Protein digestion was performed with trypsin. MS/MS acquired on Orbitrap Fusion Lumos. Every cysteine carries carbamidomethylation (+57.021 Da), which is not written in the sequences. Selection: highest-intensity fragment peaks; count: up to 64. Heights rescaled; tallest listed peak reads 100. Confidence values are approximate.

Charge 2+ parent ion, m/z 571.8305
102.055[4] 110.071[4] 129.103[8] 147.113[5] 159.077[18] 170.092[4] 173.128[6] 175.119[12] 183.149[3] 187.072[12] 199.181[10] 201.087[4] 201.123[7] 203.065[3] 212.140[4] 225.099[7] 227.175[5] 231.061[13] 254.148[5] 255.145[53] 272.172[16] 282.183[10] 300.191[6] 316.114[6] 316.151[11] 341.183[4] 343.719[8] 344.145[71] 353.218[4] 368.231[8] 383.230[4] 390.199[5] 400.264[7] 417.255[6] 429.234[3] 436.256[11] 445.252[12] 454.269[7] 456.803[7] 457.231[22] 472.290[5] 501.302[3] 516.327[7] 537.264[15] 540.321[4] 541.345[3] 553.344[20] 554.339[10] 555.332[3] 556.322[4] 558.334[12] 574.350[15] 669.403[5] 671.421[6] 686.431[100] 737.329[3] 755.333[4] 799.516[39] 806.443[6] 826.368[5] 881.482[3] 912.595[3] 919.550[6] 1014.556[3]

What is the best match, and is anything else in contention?
DDIIIGVNRK
Conf.: 99%
Not ruled out: none in contention

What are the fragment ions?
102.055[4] [?] 110.071[4] [?] 129.103[8] [y1-H2O] 147.113[5] [y1] 159.077[18] [?] 170.092[4] [?] 173.128[6] [?] 175.119[12] [?] 183.149[3] [?] 187.072[12] [?] 199.181[10] [int(II-CO)] 201.087[4] [?] 201.123[7] [?] 203.065[3] [a2] 212.140[4] [?] 225.099[7] [?] 227.175[5] [int(II)] 231.061[13] [b2] 254.148[5] [?] 255.145[53] [?] 272.172[16] [?] 282.183[10] [?] 300.191[6] [?] 316.114[6] [?] 316.151[11] [a3] 341.183[4] [?] 343.719[8] [y6²⁺] 344.145[71] [b3] 353.218[4] [?] 368.231[8] [?] 383.230[4] [?] 390.199[5] [?] 400.264[7] [y7²⁺] 417.255[6] [y3] 429.234[3] [a4] 436.256[11] [?] 445.252[12] [?] 454.269[7] [?] 456.803[7] [y8²⁺] 457.231[22] [b4] 472.290[5] [?] 501.302[3] [?] 516.327[7] [y4] 537.264[15] [?] 540.321[4] [?] 541.345[3] [?] 553.344[20] [?] 554.339[10] [?] 555.332[3] [?] 556.322[4] [y5-NH3] 558.334[12] [?] 574.350[15] [?] 669.403[5] [y6-NH3] 671.421[6] [?] 686.431[100] [y6] 737.329[3] [?] 755.333[4] [?] 799.516[39] [y7] 806.443[6] [?] 826.368[5] [?] 881.482[3] [?] 912.595[3] [y8] 919.550[6] [?] 1014.556[3] [?]

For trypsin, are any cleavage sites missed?
1; cleavage was missed after R9.

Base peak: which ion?
Assignment for m/z 686.431: y6, i.e. the last 6 residues (IGVNRK), charge 1+.

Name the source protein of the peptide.
peptidase Do (VC_0566, Q9KUF5), residues 412 to 421.